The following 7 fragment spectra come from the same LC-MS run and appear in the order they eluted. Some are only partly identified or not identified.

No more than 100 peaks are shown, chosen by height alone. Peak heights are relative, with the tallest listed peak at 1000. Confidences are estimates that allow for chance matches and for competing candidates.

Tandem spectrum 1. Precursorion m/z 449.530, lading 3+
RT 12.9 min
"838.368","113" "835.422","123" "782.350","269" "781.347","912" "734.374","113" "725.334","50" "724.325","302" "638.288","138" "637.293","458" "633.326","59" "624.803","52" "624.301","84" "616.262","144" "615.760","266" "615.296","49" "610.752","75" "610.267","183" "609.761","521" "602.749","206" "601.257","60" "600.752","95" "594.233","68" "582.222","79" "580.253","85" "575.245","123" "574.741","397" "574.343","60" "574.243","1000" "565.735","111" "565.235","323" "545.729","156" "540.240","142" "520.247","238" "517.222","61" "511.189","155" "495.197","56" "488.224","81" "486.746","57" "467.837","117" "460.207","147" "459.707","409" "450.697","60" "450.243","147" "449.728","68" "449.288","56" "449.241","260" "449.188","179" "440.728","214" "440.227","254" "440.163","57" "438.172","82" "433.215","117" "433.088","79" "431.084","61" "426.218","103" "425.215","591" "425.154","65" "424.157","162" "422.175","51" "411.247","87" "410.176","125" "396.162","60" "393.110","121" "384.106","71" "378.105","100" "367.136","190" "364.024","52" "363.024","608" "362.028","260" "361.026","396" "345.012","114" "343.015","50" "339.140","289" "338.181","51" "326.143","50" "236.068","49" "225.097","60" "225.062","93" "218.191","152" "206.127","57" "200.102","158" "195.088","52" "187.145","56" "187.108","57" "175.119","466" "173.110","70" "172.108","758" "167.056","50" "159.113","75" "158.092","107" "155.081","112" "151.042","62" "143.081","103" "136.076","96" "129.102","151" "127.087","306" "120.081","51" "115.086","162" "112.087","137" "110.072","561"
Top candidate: [+57.0215]-AAGGDHGSPDSYR
Confidence: 70%
Identified fragments:
- y1, 175.119
- y2, 338.181
- y3, 425.215
- y4, 540.240
- y5, 637.293
- y6, 724.325
- y7, 781.347
- y8++, 459.707
- y9++, 517.222
- y10++, 545.729
- y11++, 574.243
- y12++, 609.761
- b2, 200.102
- y1-NH3, 158.092
- y11-H2O++, 565.235
- y12-H2O++, 600.752
- a2, 172.108
- internal-HG, 195.088
- internal-GGDH, 367.136
- Imm-H, 110.072
- Imm-R-NH3, 112.087
- Imm-Y, 136.076
- a2 isotope, 173.110
- y3 isotope, 426.218
- y8++ isotope, 460.207
- y11-H2O++ isotope, 565.735
- y11++ isotope, 574.741
- y11++ 2nd isotope, 575.245
- y12-H2O++ isotope, 601.257
- y12++ isotope, 610.267
- y6 isotope, 725.334
- y7 isotope, 782.350

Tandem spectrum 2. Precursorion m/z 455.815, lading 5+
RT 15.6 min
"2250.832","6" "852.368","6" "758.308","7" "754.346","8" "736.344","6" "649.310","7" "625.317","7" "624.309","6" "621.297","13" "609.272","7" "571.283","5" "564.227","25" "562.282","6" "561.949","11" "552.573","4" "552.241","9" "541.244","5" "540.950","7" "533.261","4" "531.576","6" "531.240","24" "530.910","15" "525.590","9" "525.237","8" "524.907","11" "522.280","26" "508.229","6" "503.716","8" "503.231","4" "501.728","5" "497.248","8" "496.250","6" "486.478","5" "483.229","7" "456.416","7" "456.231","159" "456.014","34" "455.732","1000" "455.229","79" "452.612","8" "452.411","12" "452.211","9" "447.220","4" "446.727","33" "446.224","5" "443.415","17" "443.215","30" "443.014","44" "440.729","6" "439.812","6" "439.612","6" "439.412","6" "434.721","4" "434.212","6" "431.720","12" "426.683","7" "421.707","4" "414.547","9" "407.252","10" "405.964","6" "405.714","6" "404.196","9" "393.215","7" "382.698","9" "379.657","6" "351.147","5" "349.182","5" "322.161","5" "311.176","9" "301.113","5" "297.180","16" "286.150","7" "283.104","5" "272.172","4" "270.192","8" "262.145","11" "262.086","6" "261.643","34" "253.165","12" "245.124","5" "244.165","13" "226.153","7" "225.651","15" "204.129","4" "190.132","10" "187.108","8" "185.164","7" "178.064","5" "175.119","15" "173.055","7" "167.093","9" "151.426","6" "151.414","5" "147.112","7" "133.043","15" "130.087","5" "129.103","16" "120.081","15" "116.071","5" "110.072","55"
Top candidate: LRHDVM[+15.9949]AH[+57.0215]VHTFGHC[+57.0215]C[+57.0215]PK
Confidence: 65%
Other candidates: LRHDVM[+15.9949]AHVH[+57.0215]TFGHC[+57.0215]C[+57.0215]PK, probability 5%
Identified fragments (first sequence):
- y1, 147.112
- y2, 244.165
- y3, 404.196
- y4, 564.227
- y5++, 351.147
- y6, 758.308
- y6++, 379.657
- y8++, 503.716
- y12++, 754.346
- y12+++, 503.231
- y13+++, 552.241
- b2, 270.192
- b3, 407.252
- b3++, 204.129
- b4, 522.280
- b4++, 261.643
- b5++, 311.176
- b13+++, 525.590
- b14+++, 571.283
- y1-H2O, 129.103
- y1-NH3, 130.087
- y2-H2O, 226.153
- b2-NH3, 253.165
- p-CH4SO^5, 443.014
- p-H2O^5, 452.211
- p-NH3^5, 452.411
- Imm-H, 110.072
- Imm-F, 120.081
- Imm-C(cam), 133.043
- b4++ isotope, 262.145
- p-CH4SO^5 isotope, 443.215
- p-CH4SO^5 2nd isotope, 443.415
- p-NH3^5 isotope, 452.612
- y13+++ isotope, 552.573

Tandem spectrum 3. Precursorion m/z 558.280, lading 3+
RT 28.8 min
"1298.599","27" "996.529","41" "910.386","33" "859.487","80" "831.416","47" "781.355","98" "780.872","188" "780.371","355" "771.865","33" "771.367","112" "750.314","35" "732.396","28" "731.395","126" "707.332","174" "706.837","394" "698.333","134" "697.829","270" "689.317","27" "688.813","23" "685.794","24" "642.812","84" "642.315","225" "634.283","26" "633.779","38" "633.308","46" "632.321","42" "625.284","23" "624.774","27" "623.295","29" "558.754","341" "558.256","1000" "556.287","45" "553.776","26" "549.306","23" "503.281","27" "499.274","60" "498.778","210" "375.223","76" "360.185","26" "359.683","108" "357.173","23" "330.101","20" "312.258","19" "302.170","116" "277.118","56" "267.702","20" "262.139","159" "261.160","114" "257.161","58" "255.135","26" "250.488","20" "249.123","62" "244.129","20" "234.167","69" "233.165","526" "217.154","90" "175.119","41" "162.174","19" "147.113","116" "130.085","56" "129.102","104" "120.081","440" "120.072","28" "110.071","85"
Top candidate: LFEGDDHKVEQLDK
Confidence: 99%
Mods: none; Species: Homo sapiens
Identified fragments:
- y1, 147.113
- y2, 262.139
- y3, 375.223
- y4, 503.281
- y5, 632.321
- y6, 731.395
- y7, 859.487
- y8++, 498.778
- y9++, 556.287
- y11++, 642.315
- y12++, 706.837
- y13++, 780.371
- b2, 261.160
- b11, 1298.599
- y1-H2O, 129.102
- y1-NH3, 130.085
- y2-H2O, 244.129
- y11-H2O++, 633.308
- y13-H2O++, 771.367
- b12-NH3++, 697.829
- a2, 233.165
- internal-FE-CO, 249.123
- internal-FE, 277.118
- Imm-H, 110.071
- Imm-F, 120.081
- a2 isotope, 234.167
- y11++ isotope, 642.812
- b12-NH3++ isotope, 698.333
- y12++ isotope, 707.332
- y6 isotope, 732.396
- y13-H2O++ isotope, 771.865
- y13++ isotope, 780.872

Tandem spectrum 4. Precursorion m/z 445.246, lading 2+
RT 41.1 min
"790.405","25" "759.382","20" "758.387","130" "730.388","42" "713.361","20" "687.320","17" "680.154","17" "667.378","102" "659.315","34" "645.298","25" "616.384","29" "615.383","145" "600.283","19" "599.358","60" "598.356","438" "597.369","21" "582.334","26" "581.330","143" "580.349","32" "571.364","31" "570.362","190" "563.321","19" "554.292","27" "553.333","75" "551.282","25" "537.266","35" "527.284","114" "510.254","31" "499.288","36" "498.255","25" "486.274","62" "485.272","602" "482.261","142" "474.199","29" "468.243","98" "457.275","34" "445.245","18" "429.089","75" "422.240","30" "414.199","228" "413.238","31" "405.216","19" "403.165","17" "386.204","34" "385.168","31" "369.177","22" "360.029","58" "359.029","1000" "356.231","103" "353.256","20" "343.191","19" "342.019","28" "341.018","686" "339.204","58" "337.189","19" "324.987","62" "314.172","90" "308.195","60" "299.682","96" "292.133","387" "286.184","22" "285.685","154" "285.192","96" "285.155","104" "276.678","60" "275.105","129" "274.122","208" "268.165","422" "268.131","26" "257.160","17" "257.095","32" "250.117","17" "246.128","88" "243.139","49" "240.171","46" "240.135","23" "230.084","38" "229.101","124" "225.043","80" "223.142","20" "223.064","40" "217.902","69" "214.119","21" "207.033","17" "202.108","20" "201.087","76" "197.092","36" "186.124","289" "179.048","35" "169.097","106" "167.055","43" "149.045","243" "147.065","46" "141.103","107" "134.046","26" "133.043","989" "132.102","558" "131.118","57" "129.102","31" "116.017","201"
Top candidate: VK[+57.0215]AELC[+57.0215]L
Confidence: 65%
Other candidates: [+57.0215]-VKAELC[+57.0215]L, probability 25%
Species: Homo sapiens
Identified fragments (first sequence):
- y1, 132.102
- y2, 292.133
- y3, 405.216
- y6, 790.405
- b2, 285.192
- b3, 356.231
- b4, 485.272
- b4++, 243.139
- b5, 598.356
- b5++, 299.682
- b6, 758.387
- y2-H2O, 274.122
- b2-NH3, 268.165
- b3-NH3, 339.204
- b4-NH3, 468.243
- b5-H2O, 580.349
- b5-NH3, 581.330
- a4, 457.275
- a5, 570.362
- a6, 730.388
- p++, 445.245
- internal-AEL, 314.172
- internal-K[+57.0215]AE, 386.204
- internal-ELC[+57.0215], 403.165
- internal-AELC[+57.0215], 474.199
- internal-K[+57.0215]AEL, 499.288
- Imm-C(cam), 133.043
- Imm-C(cam) isotope, 134.046
- b4 isotope, 486.274
- a5 isotope, 571.364
- b5-NH3 isotope, 582.334
- b5 isotope, 599.358

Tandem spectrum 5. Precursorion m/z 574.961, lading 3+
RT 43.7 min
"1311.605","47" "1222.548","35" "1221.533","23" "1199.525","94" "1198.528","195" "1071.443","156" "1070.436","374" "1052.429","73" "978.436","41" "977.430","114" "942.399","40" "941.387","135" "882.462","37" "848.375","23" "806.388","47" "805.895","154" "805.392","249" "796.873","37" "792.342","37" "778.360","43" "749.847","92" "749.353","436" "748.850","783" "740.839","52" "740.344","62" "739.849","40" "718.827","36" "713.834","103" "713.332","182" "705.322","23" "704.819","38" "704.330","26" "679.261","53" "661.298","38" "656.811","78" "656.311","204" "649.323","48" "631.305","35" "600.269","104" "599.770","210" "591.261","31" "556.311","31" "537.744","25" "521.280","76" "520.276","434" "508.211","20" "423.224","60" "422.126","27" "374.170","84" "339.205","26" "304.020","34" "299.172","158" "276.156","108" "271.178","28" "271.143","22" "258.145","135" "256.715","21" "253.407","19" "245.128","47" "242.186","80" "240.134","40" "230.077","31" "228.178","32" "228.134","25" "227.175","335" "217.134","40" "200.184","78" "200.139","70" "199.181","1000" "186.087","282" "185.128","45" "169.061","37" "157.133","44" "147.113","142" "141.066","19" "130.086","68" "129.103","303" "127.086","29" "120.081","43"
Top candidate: LLANLKEM[+31.9898]EEPFEK
Confidence: 85%
Mods: dioxidation on M8; Species: Homo sapiens
Identified fragments:
- y1, 147.113
- y2, 276.156
- y3, 423.224
- y4, 520.276
- y5, 649.323
- y6, 778.360
- y7, 941.387
- y8, 1070.436
- y9, 1198.528
- y9++, 599.770
- y10, 1311.605
- y10++, 656.311
- y11++, 713.332
- y12++, 748.850
- y13++, 805.392
- b2, 227.175
- y1-H2O, 129.103
- y1-NH3, 130.086
- y2-H2O, 258.145
- y5-H2O, 631.305
- y8-H2O, 1052.429
- y9-NH3++, 591.261
- y11-H2O++, 704.330
- y11-NH3++, 704.819
- y12-H2O++, 739.849
- y12-NH3++, 740.344
- y13-NH3++, 796.873
- a2, 199.181
- internal-LA-CO, 157.133
- internal-LA, 185.128
- internal-AN, 186.087
- internal-NL-CO, 200.139
- internal-PF-CO, 217.134
- internal-NL, 228.134
- internal-LK, 242.186
- internal-PF, 245.128
- internal-LAN, 299.172
- internal-EPF, 374.170
- internal-EM[+31.9898]E, 422.126
- Imm-F, 120.081
- a2 isotope, 200.184
- b2 isotope, 228.178
- y4 isotope, 521.280
- y9++ isotope, 600.269
- y10++ isotope, 656.811
- y11-NH3++ isotope, 705.322
- y11++ isotope, 713.834
- y12-NH3++ isotope, 740.839
- y12++ isotope, 749.353
- y13++ isotope, 805.895
- y8 isotope, 1071.443
- y9 isotope, 1199.525

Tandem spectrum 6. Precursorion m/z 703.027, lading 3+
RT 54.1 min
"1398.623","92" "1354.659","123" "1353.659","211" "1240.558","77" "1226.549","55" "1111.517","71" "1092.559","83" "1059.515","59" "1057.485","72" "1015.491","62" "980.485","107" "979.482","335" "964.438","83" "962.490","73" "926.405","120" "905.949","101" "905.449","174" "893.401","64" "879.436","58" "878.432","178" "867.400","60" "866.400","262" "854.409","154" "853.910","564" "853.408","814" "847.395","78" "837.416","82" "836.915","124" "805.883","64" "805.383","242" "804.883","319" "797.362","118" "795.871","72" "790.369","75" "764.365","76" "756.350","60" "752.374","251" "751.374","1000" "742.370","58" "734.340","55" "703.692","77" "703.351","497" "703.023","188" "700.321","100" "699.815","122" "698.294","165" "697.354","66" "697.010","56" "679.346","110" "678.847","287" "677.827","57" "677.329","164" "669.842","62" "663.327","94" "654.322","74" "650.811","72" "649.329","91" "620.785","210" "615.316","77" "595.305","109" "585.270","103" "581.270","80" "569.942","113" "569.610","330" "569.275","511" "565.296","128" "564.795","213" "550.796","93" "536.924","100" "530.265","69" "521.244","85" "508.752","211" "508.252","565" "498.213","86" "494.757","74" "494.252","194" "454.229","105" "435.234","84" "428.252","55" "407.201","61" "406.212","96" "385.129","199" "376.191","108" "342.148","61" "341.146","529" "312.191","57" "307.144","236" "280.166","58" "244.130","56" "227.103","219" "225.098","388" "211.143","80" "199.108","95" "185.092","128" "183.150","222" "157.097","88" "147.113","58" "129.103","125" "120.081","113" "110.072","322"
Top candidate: SPIHSQLDHLLDPSSFTGR
Confidence: 99%
Mods: none; Species: Homo sapiens
Identified fragments:
- y6, 654.322
- y7, 751.374
- y7++, 376.191
- y8, 866.400
- y9, 979.482
- y10, 1092.559
- y11++, 615.316
- y15++, 836.915
- y16++, 905.449
- b2, 185.092
- b4, 435.234
- b8, 878.432
- b9, 1015.491
- b9++, 508.252
- b10++, 564.795
- b12++, 678.847
- y7-NH3, 734.340
- b3-H2O, 280.166
- b12-H2O++, 669.842
- a2, 157.097
- p-H2O+++, 697.010
- p-NH3+++, 697.354
- p+++, 703.023
- Imm-H, 110.072
- Imm-F, 120.081
- b9++ isotope, 508.752
- b10++ isotope, 565.296
- b12++ isotope, 679.346
- y7 isotope, 752.374
- y15++ isotope, 837.416
- y8 isotope, 867.400
- b8 isotope, 879.436
- y16++ isotope, 905.949
- y9 isotope, 980.485

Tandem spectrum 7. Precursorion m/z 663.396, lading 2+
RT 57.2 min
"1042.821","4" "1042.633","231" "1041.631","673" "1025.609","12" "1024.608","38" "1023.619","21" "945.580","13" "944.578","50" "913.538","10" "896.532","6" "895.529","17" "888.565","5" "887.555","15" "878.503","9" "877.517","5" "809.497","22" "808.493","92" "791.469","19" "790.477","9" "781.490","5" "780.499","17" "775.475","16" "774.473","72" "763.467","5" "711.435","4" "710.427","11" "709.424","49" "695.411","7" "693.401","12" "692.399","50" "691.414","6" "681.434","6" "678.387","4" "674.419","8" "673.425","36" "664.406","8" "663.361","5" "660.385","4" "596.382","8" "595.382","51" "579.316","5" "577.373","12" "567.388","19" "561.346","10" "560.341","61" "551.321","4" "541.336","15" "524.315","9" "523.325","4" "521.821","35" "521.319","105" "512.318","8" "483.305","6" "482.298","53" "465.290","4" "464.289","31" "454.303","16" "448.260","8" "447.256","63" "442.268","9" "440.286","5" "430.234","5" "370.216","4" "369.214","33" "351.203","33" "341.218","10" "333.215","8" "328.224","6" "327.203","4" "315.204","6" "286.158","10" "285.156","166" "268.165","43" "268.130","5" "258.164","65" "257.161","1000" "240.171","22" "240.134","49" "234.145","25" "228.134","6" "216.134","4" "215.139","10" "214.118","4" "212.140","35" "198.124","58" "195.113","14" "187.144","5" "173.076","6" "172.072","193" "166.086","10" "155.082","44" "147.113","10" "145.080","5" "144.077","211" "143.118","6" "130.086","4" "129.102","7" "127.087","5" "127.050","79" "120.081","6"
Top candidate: [+57.0215]-NIPGITLLNVSK
Confidence: 90%
Mods: carbamidomethylation on the N-terminus; Species: Homo sapiens
Identified fragments:
- y1, 147.113
- y2, 234.145
- y3, 333.215
- y4, 447.256
- y5, 560.341
- y6, 673.425
- y7, 774.473
- y8, 887.555
- y9, 944.578
- y10, 1041.631
- y10++, 521.319
- b1, 172.072
- b2, 285.156
- y1-H2O, 129.102
- y1-NH3, 130.086
- y2-H2O, 216.134
- y3-H2O, 315.204
- y4-NH3, 430.234
- y10-H2O, 1023.619
- y10-NH3, 1024.608
- y10-H2O++, 512.318
- b2-NH3, 268.130
- a1, 144.077
- a2, 257.161
- internal-PG-CO, 127.087
- internal-PG, 155.082
- internal-IT-CO, 187.144
- internal-NV, 214.118
- internal-IT, 215.139
- internal-LN, 228.134
- internal-IPG, 268.165
- internal-LNV, 327.203
- internal-ITL, 328.224
- internal-LLN, 341.218
- internal-PGIT, 369.214
- internal-LLNV, 440.286
- internal-TLLN, 442.268
- internal-PGITL, 482.298
- internal-PGITLL, 595.382
- a1 isotope, 145.080
- b1 isotope, 173.076
- a2 isotope, 258.164
- b2 isotope, 286.158
- internal-PGIT isotope, 370.216
- y4 isotope, 448.260
- internal-PGITL isotope, 483.305
- y10++ isotope, 521.821
- y5 isotope, 561.346
- internal-PGITLL isotope, 596.382
- y7 isotope, 775.475
- y8 isotope, 888.565
- y9 isotope, 945.580
- y10-NH3 isotope, 1025.609
- y10 isotope, 1042.633

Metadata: Sampled organism(s): Homo sapiens. The digestion used trypsin. Instrument: Q Exactive, HCD.